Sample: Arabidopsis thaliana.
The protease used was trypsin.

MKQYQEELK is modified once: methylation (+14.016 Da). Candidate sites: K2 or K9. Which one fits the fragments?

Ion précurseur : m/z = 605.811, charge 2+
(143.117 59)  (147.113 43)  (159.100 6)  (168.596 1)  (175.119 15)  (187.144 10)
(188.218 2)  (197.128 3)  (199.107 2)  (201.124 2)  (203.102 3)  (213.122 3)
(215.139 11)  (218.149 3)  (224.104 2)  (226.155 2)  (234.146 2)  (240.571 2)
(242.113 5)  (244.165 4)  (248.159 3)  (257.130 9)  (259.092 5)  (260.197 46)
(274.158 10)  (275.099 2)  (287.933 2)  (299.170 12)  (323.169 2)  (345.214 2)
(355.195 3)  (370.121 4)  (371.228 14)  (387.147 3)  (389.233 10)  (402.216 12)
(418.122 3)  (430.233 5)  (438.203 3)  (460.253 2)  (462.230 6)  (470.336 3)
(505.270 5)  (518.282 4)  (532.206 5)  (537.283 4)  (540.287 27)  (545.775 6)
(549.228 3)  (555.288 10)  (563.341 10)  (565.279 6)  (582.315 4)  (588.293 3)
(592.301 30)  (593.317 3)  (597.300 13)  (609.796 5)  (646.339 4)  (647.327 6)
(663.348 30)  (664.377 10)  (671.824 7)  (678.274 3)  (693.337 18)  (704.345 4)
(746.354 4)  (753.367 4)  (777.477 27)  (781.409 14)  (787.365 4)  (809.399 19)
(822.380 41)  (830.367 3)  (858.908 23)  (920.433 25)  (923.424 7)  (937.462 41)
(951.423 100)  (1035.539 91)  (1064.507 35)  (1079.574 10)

On the basis of y1 at 147.113, y2 at 260.197 and b7 at 951.423, the site that fits is K2, not K9. Localized to K2: MK[+14.0157]QYQEELK.

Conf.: 90%
Labelled peaks: 147.11: y1, 260.20: y2, 518.28: y4, 646.34: y5, 809.40: y6, 937.46: y7, 1079.57: y8, 540.29: y8++, 274.16: b2, 402.22: b3, 565.28: b4, 693.34: b5, 822.38: b6, 951.42: b7, 1064.51: b8, 371.23: y3-H2O, 920.43: y7-NH3, 257.13: b2-NH3, 537.28: a4, 923.42: a7, 597.30: prec-NH3++, 259.09: int(EE), 549.23: int(QYQE)